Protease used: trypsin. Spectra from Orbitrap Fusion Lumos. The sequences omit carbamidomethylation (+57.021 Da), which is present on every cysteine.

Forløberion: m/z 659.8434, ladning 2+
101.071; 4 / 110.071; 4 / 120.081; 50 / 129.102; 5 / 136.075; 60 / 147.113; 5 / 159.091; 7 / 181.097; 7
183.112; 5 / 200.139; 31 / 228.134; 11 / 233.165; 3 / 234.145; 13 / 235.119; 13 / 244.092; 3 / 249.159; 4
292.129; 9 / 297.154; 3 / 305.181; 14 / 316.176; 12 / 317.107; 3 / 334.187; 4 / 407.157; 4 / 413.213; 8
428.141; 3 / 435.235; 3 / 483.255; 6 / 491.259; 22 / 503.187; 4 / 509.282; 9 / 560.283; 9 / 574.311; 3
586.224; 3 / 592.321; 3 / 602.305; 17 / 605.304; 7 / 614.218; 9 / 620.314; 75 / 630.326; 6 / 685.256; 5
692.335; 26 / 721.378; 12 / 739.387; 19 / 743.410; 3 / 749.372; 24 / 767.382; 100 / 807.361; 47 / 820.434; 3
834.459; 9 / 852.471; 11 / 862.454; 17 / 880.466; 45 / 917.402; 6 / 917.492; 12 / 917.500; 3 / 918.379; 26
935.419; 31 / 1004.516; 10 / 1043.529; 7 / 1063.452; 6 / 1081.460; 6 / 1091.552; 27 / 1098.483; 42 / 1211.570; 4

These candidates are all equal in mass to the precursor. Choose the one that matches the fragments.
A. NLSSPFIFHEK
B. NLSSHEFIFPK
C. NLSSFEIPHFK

The answer is NLSSPFIFHEK, option A. b and y ions matched: 9 for A, 5 for B and 5 for C.

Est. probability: 99%
Annotated peaks: F immonium 120.081, a2 200.139, y9 1091.552, y7 917.492, b2 228.134, y8 1004.516, y4 560.283, y3 413.213, b9 1043.529, y1-H2O 129.102, y1 147.113, H immonium 110.071, b3-H2O 297.154, y6 820.434